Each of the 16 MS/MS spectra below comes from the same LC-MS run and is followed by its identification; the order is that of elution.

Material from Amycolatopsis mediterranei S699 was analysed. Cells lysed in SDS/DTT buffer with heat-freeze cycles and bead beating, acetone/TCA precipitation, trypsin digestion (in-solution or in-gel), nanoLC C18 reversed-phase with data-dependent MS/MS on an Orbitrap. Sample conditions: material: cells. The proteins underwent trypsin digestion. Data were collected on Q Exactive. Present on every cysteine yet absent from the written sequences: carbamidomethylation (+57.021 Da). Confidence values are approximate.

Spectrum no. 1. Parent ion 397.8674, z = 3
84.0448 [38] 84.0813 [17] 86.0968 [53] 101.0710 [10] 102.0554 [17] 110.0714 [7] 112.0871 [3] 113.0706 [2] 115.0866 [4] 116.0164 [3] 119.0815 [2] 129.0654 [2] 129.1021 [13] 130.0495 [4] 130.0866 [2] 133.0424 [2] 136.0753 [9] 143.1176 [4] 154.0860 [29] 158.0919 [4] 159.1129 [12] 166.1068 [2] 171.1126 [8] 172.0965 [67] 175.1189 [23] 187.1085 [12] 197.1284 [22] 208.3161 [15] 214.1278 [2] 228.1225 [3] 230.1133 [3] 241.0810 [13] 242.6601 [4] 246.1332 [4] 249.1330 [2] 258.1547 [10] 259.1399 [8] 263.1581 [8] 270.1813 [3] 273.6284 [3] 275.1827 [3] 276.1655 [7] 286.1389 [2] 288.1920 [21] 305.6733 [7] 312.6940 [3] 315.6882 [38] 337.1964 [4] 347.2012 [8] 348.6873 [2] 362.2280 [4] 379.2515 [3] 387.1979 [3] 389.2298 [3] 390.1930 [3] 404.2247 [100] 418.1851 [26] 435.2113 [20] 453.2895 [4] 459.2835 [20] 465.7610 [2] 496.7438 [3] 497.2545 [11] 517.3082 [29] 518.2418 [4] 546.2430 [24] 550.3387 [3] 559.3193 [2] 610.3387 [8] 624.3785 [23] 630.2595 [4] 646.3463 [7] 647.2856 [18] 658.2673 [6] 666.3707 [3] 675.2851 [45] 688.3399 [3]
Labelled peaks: 84.0448 immonium E-H2O, 86.0968 immonium L/I, 101.0710 immonium Q, 102.0554 immonium E, 112.0871 immonium R-NH3, 133.0424 immonium C(cam), 158.0919 y1-NH3, 175.1189 y1, 230.1133 internal GAT, 258.1547 b2, 259.1399 y2-NH3, 273.6284 b4 2+, 276.1655 y2, 347.2012 y3, 387.1979 y4-NH3, 390.1930 a3, 404.2247 y4, 418.1851 b3, 517.3082 y5, 518.2418 y9 2+, 546.2430 b4, 646.3463 y6, 647.2856 a5, 658.2673 b5-NH3, 675.2851 b5
Suggested sequence: RTCQELGATR, very strong
Monoisotopic mass: 1190.5826 Da
Matched intensity: 49%
Cleavages seen: 9 of 9
Protein: citrate synthase (unknown stereospecificity) (RAM_43385, A0A9R0UDN2)
Organism: Amycolatopsis mediterranei
Measured neutral mass: 1190.580 Da
Stretches of unproven order: none

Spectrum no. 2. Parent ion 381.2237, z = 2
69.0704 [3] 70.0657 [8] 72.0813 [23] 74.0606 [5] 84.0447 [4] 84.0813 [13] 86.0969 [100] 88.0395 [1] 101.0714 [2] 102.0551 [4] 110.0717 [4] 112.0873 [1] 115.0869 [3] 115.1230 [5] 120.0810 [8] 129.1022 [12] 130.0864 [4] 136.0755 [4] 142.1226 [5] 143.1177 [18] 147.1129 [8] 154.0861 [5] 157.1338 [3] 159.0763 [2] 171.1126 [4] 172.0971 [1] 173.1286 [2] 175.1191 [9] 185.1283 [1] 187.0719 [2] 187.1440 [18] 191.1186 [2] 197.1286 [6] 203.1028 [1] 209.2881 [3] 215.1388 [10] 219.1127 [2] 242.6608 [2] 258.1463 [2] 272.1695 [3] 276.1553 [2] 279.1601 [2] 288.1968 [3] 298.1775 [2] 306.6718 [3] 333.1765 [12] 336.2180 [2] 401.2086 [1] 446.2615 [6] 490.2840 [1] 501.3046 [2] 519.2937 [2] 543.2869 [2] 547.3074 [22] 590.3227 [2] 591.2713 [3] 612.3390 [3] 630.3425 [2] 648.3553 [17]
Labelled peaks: 74.0606 immonium T, 84.0447 immonium E-H2O, 84.0813 immonium K-NH3, 86.0969 immonium L/I, 102.0551 immonium E, 129.1022 y1-H2O, 130.0864 y1-NH3, 143.1177 internal LG-CO, 147.1129 y1, 159.0763 internal GE-CO, 171.1126 internal LG, 187.0719 internal GE, 187.1440 a2, 197.1286 b2-H2O, 203.1028 internal TT, 215.1388 b2, 258.1463 y2-H2O, 276.1553 y2, 298.1775 b3-H2O, 333.1765 y3, 446.2615 y4, 547.3074 y5, 630.3425 y6-H2O, 648.3553 y6
Suggested sequence: ITTLGEK, very strong
Monoisotopic mass: 760.4331 Da
Matched intensity: 69%
Cleavages seen: 6 of 6
Protein: Adenosine kinase (RAM_11155, A0A9R0U7K0)
Organism: Amycolatopsis mediterranei
Measured neutral mass: 760.433 Da
Stretches of unproven order: none

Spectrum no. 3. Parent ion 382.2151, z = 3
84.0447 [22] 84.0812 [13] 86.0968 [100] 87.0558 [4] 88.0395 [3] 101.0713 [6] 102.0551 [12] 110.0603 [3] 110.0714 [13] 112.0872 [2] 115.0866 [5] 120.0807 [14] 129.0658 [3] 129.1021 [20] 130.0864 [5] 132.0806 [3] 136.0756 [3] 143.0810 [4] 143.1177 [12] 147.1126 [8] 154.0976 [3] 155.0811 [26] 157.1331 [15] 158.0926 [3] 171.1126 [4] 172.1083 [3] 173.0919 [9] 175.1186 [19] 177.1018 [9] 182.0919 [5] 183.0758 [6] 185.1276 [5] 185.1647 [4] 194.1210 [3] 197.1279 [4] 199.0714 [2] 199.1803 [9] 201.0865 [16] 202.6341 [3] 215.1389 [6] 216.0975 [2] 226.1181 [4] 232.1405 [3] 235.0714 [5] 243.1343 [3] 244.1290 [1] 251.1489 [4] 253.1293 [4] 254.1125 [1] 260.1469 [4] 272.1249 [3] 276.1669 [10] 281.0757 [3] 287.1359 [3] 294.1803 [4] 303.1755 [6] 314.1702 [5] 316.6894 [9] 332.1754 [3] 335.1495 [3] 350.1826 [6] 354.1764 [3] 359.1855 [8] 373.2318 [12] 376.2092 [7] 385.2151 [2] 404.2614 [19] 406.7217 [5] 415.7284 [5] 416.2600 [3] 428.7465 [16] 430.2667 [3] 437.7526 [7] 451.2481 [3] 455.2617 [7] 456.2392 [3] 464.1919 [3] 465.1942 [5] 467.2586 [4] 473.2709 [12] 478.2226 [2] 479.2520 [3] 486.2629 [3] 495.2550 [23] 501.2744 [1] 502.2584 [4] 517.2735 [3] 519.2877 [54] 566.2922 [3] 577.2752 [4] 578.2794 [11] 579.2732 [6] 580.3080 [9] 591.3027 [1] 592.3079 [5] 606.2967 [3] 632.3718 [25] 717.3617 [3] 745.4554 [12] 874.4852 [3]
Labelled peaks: 84.0447 immonium E-H2O, 84.0812 immonium K-NH3, 86.0968 immonium L/I, 88.0395 immonium D, 101.0713 a1, 102.0551 immonium E, 112.0872 immonium R-NH3, 115.0866 internal AA-CO, 143.0810 internal AA, 158.0926 y1-NH3, 172.1083 a2, 173.0919 internal AE-CO, 175.1186 y1, 182.0919 b2-H2O, 183.0758 b2-NH3, 194.1210 y3-NH3 2+, 201.0865 internal AE, 202.6341 y3 2+, 215.1389 internal EL-CO, 243.1343 internal EL, 244.1290 internal DK, 253.1293 b3-H2O, 254.1125 b3-NH3, 260.1469 y4 2+, 272.1249 internal AAE, 276.1669 y2, 314.1702 internal AEL, 316.6894 y5 2+, 373.2318 y6 2+, 376.2092 parent-H2O 3+, 404.2614 y3, 428.7465 y7-H2O 2+, 437.7526 y7 2+, 473.2709 y8 2+, 495.2550 b5-H2O, 501.2744 y4-H2O, 502.2584 y4-NH3, 519.2877 y4, 632.3718 y5, 745.4554 y6
Suggested sequence: QAAELIDKTR, very strong
Monoisotopic mass: 1143.6248 Da
Matched intensity: 59%
Cleavages seen: 8 of 9
Protein: Large ribosomal subunit protein uL1 (rplA, A0A9R0NR46)
Organism: Amycolatopsis mediterranei
Measured neutral mass: 1143.623 Da
Stretches of unproven order: Q1-A2

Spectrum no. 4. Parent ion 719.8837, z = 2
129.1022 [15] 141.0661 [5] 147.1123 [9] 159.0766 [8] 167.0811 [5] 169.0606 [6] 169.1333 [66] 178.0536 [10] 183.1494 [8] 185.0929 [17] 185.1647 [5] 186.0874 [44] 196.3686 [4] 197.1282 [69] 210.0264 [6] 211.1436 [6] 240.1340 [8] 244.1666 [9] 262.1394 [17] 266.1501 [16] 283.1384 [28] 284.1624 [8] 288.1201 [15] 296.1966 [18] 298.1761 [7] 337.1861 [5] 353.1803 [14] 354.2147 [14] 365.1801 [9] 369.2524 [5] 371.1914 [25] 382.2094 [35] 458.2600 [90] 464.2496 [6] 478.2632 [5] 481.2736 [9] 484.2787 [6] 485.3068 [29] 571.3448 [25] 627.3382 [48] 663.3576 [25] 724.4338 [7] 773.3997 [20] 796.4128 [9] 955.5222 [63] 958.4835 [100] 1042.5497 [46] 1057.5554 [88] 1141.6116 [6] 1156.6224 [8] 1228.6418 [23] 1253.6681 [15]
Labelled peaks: 129.1022 y1-H2O, 147.1123 y1, 169.0606 b2-NH3, 169.1333 internal PV-CO, 186.0874 b2, 197.1282 internal PV, 262.1394 y2, 283.1384 b3, 296.1966 internal PVV, 354.2147 a4, 365.1801 b4-NH3, 382.2094 b4, 458.2600 y4, 464.2496 b5-NH3, 481.2736 b5, 571.3448 y5, 627.3382 y12 2+, 773.3997 y7, 958.4835 y9, 1057.5554 y10, 1156.6224 y11, 1253.6681 y12
Suggested sequence: ANPVVGQSDLPVDK, very strong
Monoisotopic mass: 1437.7464 Da
Matched intensity: 65%
Cleavages seen: 9 of 13
Protein: NADH dehydrogenase (RAM_42040, A0A9R0UDH5)
Organism: Amycolatopsis mediterranei
Measured neutral mass: 1437.753 Da
Stretches of unproven order: A1-N2, G6-Q7, S8-D9, P11-V12
Another precursor seems to contribute: IPSVSPSATNPGLAK (2+), giving 211.1436 b2, 298.1761 b3, 484.2787 b5, 485.3068 y5, 955.5222 y10, 1042.5497 y11, 1141.6116 y12

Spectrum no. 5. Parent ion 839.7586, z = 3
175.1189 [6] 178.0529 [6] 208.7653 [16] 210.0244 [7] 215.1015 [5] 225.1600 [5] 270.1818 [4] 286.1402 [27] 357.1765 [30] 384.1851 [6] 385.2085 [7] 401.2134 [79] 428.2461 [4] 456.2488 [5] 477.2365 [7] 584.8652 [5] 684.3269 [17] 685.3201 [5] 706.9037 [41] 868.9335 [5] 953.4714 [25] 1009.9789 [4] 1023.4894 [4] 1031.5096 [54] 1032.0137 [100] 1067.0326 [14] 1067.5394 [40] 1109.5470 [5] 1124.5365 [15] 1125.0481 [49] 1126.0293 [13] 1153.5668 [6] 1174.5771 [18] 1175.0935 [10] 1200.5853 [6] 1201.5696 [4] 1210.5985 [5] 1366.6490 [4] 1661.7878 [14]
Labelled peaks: 175.1189 y1, 270.1818 b3, 286.1402 internal AVD, 357.1765 internal VEQ, 384.1851 y3-NH3, 385.2085 b4, 401.2134 y3, 456.2488 b5, 477.2365 y9 2+, 684.3269 y6, 868.9335 y16 2+, 953.4714 y9, 1031.5096 y19 2+, 1032.0137 y19 2+ isotope, 1067.0326 y20 2+, 1124.5365 y21 2+, 1153.5668 y11, 1200.5853 y23-H2O 2+
Suggested sequence: VAVDAPVEQSRPDTVPATPADPER, strong
Monoisotopic mass: 2516.2507 Da
Matched intensity: 61%
Cleavages seen: 9 of 23
Protein: 5'-3' exonuclease (RAM_24810, A0A9R0UA96)
Organism: Amycolatopsis mediterranei
Measured neutral mass: 2516.254 Da
Stretches of unproven order: V1-V3, P6-E8, Q9-D13, T14-V15, P16-T18, P19-D21, P22-E23

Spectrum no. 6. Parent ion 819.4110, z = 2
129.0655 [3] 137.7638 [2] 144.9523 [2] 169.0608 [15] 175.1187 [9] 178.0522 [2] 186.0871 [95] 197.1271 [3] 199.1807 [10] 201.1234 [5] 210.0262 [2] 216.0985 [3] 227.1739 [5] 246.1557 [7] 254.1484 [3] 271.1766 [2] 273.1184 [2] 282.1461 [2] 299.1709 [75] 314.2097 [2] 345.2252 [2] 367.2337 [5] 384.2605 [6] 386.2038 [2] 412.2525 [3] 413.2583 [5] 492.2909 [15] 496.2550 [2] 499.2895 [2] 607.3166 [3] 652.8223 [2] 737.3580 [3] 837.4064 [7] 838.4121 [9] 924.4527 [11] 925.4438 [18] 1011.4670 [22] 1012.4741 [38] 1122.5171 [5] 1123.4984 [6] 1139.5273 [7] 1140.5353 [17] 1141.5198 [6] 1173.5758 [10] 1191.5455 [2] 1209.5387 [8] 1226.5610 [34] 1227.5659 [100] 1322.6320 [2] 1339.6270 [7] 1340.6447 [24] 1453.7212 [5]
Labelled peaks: 169.0608 b2-NH3, 175.1187 y1, 186.0871 b2, 199.1807 internal LI-CO, 201.1234 internal IS, 216.0985 internal SQ, 227.1739 internal LI, 246.1557 y2, 271.1766 a3, 282.1461 b3-NH3, 299.1709 b3, 345.2252 y3, 384.2605 a4, 412.2525 b4, 492.2909 y4, 499.2895 b5, 607.3166 y5, 837.4064 y7, 1011.4670 y9, 1139.5273 y10, 1209.5387 y11-NH3, 1226.5610 y11, 1322.6320 y12-NH3
Suggested sequence: GQLISQSSTEDFVAR, very strong
Monoisotopic mass: 1636.8057 Da
Matched intensity: 53%
Cleavages seen: 11 of 14
Protein: Multidrug ABC transporter ATPase (RAM_47505, A0A9R0UFF7)
Organism: Amycolatopsis mediterranei
Measured neutral mass: 1636.807 Da
Stretches of unproven order: G1-Q2, T9-E10

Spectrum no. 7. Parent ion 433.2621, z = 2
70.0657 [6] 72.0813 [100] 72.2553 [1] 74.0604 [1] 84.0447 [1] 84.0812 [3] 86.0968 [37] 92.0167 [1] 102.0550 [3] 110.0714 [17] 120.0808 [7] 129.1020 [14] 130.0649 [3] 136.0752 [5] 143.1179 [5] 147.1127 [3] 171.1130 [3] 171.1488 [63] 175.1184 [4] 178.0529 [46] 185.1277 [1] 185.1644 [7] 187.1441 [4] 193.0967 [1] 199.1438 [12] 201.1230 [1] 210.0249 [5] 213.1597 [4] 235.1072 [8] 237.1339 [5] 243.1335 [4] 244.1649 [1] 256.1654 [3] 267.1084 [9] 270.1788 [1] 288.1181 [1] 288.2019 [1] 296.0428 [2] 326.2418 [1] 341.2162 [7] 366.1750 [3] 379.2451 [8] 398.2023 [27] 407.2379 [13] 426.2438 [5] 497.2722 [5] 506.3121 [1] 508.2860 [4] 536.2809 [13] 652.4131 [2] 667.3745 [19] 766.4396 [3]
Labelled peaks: 72.0813 immonium V, 84.0447 immonium E-H2O, 86.0968 immonium L/I, 102.0550 immonium E, 110.0714 immonium H, 143.1179 internal GL-CO, 171.1130 internal GL, 171.1488 a2, 185.1644 internal LV-CO, 199.1438 b2, 213.1597 internal LV, 237.1339 internal VH, 243.1335 y2-H2O, 256.1654 b3, 267.1084 internal HE, 270.1788 internal VGL, 366.1750 internal VHE, 398.2023 y3, 407.2379 internal GLVH, 497.2722 y4, 667.3745 y6, 766.4396 y7
Suggested sequence: VVGLVHEL, very strong
Monoisotopic mass: 864.5069 Da
Matched intensity: 68%
Cleavages seen: 5 of 7
Protein: Uroporphyrinogen decarboxylase (hemE, A0A9R0NV03)
Organism: Amycolatopsis mediterranei
Measured neutral mass: 864.510 Da
Stretches of unproven order: H6-L8

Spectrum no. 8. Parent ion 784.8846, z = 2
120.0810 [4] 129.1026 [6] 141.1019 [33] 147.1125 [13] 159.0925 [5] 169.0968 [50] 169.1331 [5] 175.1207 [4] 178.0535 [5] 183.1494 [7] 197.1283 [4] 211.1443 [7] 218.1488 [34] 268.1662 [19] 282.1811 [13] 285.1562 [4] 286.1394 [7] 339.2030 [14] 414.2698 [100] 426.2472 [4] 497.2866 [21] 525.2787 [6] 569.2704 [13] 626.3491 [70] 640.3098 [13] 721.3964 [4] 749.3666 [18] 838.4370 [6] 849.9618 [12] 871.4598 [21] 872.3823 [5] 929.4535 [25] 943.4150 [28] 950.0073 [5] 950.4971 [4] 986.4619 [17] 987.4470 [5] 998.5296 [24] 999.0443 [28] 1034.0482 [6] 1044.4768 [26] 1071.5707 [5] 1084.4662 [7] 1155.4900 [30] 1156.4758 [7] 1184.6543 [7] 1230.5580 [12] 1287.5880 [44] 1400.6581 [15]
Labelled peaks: 129.1026 y1-H2O, 141.1019 a2, 147.1125 y1, 159.0925 immonium W, 169.0968 b2, 169.1331 internal PV-CO, 183.1494 internal PL-CO, 197.1283 internal PV, 211.1443 internal PL, 218.1488 y2, 268.1662 internal PLG, 282.1811 b3, 339.2030 b4, 414.2698 y4, 497.2866 a5, 525.2787 b5, 569.2704 internal PLGWD, 626.3491 y6, 640.3098 b6, 749.3666 y14 2+, 929.4535 y9, 943.4150 b9, 1044.4768 y10, 1155.4900 b11, 1230.5580 y11, 1287.5880 y12, 1400.6581 y13
Suggested sequence: APLGWDSTDPDPVAK, very strong
Monoisotopic mass: 1567.7518 Da
Matched intensity: 77%
Cleavages seen: 10 of 14
Protein: Enoyl-[acyl-carrier-protein] reductase [NADH] (RAM_25150, A0A9R0NZJ6)
Organism: Amycolatopsis mediterranei
Measured neutral mass: 1567.755 Da
Stretches of unproven order: S7-D9, P10-D11, P12-V13

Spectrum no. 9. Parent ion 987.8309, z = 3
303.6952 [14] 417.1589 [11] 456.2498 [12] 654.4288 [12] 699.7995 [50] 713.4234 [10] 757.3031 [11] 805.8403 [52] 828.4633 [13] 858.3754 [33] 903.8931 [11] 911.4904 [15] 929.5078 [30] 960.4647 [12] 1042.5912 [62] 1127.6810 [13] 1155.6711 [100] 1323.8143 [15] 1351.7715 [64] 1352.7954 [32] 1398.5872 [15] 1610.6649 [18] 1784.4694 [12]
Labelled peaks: 417.1589 y4, 456.2498 b9-H2O 2+, 699.7995 y13 2+, 713.4234 b7, 757.3031 y14 2+, 805.8403 y15 2+, 828.4633 b8, 858.3754 y8, 903.8931 y17 2+, 911.4904 b9-H2O, 929.5078 b9, 960.4647 y18 2+, 1042.5912 b10, 1155.6711 b11, 1351.7715 b13, 1398.5872 y13, 1610.6649 y15
Suggested sequence: RLTGTALDTLLPVPDPQGEEPESKPEGD, strong
Monoisotopic mass: 2960.4615 Da
Matched intensity: 84%
Cleavages seen: 10 of 27
Protein: Proteasome subunit alpha (prcA, A0A9R0NZH2)
Organism: Amycolatopsis mediterranei
Measured neutral mass: 2960.471 Da
Stretches of unproven order: R1-L7, P12-V13, P16-E20, P21-K24, P25-D28

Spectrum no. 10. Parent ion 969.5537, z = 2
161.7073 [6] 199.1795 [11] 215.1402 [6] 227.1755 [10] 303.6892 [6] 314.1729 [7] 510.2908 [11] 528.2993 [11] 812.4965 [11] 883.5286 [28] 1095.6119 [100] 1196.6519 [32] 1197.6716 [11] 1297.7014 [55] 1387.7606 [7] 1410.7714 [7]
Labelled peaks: 199.1795 a2, 227.1755 b2, 510.2908 b5-H2O, 528.2993 b5, 812.4965 y8, 883.5286 y9, 1095.6119 y11, 1196.6519 y12, 1297.7014 y13, 1410.7714 y14
Suggested sequence: LLEATLTTPDAPAAITALR, strong
Monoisotopic mass: 1937.0833 Da
Matched intensity: 87%
Cleavages seen: 7 of 18
Protein: Keto-hydroxyglutarate-aldolase/keto-deoxy-phosphogluconate aldolase (RAM_39665, A0A9R0P519)
Organism: Amycolatopsis mediterranei
Measured neutral mass: 1937.093 Da
Stretches of unproven order: E3-T5, P9-D10, P12-R19

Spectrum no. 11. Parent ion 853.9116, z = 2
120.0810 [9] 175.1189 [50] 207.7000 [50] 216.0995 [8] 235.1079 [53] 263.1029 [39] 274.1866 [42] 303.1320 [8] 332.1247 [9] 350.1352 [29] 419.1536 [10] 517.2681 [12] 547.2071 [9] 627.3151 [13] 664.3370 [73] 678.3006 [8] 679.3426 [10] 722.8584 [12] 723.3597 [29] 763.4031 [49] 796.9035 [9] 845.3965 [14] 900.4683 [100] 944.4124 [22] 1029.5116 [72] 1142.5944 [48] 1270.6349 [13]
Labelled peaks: 120.0810 immonium F, 175.1189 y1, 235.1079 a2, 263.1029 b2, 274.1866 y2, 332.1247 b3-H2O, 350.1352 b3, 419.1536 b4-H2O, 517.2681 y4, 547.2071 b5-H2O, 627.3151 y10-NH3 2+, 664.3370 y5, 678.3006 b6, 679.3426 y11 2+, 722.8584 y12 2+, 763.4031 y6, 845.3965 parent-NH3 2+, 900.4683 y7, 944.4124 b8, 1029.5116 y8, 1142.5944 y9, 1270.6349 y10
Suggested sequence: DFSSQLEHVFNEVR, very strong
Monoisotopic mass: 1705.8060 Da
Matched intensity: 87%
Cleavages seen: 11 of 13
Protein: Alpha-ketoglutarate decarboxylase (kgd, A0A9R0P5B5)
Organism: Amycolatopsis mediterranei
Measured neutral mass: 1705.809 Da
Stretches of unproven order: D1-F2, N11-E12

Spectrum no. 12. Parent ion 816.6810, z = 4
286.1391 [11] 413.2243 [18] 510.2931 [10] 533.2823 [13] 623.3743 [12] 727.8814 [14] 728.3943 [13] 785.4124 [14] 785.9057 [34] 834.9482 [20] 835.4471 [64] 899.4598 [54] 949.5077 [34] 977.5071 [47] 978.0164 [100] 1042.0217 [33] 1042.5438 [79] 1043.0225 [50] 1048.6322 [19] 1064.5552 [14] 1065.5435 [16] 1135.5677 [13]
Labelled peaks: 286.1391 internal VEG, 413.2243 y3, 510.2931 b5, 623.3743 b6, 785.4124 y14 2+, 834.9482 y15 2+, 899.4598 y16 2+, 977.5071 y18 2+, 978.0164 y18 2+ isotope, 1042.0217 y19 2+, 1064.5552 b11-H2O
Suggested sequence: LPDALITAAESVEGVEVDAVRPYAGVLDTHR, strong
Monoisotopic mass: 3262.6834 Da
Matched intensity: 49%
Cleavages seen: 8 of 30
Protein: ACT domain-containing protein (RAM_08490, A0A9R0NT42)
Organism: Amycolatopsis mediterranei
Measured neutral mass: 3262.695 Da
Stretches of unproven order: L1-L5, T7-V12, G14-V15, D18-D28, T29-R31

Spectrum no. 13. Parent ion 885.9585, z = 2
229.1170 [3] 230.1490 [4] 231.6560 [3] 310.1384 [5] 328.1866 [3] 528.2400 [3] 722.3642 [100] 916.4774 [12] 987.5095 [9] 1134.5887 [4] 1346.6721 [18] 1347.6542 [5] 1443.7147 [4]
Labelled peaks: 229.1170 b2, 310.1384 internal PPD, 328.1866 b3, 528.2400 internal PPDFA, 722.3642 y15 2+, 916.4774 y10, 987.5095 y11, 1134.5887 y12, 1346.6721 y14, 1443.7147 y15
Suggested sequence: LDVPPDFAGAAAALESAR, strong
Monoisotopic mass: 1769.8948 Da
Matched intensity: 93%
Cleavages seen: 6 of 17
Protein: Ribosome-binding factor A (rbfA, A0A9R0P270)
Organism: Amycolatopsis mediterranei
Measured neutral mass: 1769.902 Da
Stretches of unproven order: L1-D2, P5-D6, G9-R18

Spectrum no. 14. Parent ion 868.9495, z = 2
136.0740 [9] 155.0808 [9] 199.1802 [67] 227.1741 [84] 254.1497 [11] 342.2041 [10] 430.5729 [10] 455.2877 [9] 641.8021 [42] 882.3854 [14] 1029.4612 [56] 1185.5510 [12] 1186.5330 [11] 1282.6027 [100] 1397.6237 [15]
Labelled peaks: 155.0808 internal PG, 199.1802 a2, 227.1741 b2, 254.1497 internal PGV, 455.2877 b4, 641.8021 y12 2+, 882.3854 y8, 1029.4612 y9, 1185.5510 y11, 1282.6027 y12, 1397.6237 y13
Suggested sequence: ILIDPGVFSTGFEGER, strong
Monoisotopic mass: 1735.8781 Da
Matched intensity: 91%
Cleavages seen: 6 of 15
Protein: Beta-lactamase-like protein (RAM_46450, A0A9R0P7S2)
Organism: Amycolatopsis mediterranei
Measured neutral mass: 1735.884 Da
Stretches of unproven order: G6-V7, S9-R16

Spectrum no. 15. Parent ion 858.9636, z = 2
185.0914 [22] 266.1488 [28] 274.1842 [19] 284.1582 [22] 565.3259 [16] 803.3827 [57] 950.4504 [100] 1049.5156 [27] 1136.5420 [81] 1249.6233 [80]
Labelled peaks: 185.0914 internal PS, 266.1488 internal PSV-H2O, 274.1842 y2, 284.1582 internal PSV, 803.3827 y7, 950.4504 y8, 1049.5156 y9, 1136.5420 y10, 1249.6233 y11
Suggested sequence: LAPSVLSVFGDEVEVR, strong
Monoisotopic mass: 1715.9094 Da
Matched intensity: 96%
Cleavages seen: 6 of 15
Protein: D-3-phosphoglycerate dehydrogenase (RAM_08605, A0A9R0U723)
Organism: Amycolatopsis mediterranei
Measured neutral mass: 1715.913 Da
Stretches of unproven order: L1-V5, G10-E14, V15-R16

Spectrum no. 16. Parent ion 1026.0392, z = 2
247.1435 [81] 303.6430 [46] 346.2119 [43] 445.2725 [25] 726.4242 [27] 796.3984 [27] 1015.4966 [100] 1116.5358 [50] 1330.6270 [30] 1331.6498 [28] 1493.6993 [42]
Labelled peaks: 247.1435 b2, 346.2119 b3, 445.2725 b4, 1015.4966 y9, 1116.5358 y10, 1330.6270 y12, 1493.6993 y13
Suggested sequence: VFVVLYDVTPLDETGLDR, strong
Monoisotopic mass: 2050.0623 Da
Matched intensity: 74%
Cleavages seen: 7 of 17
Protein: Gamma-glutamylcyclotransferase (RAM_04685, A0A9R0U6B2)
Organism: Amycolatopsis mediterranei
Measured neutral mass: 2050.064 Da
Stretches of unproven order: V1-F2, D7-V8, P10-R18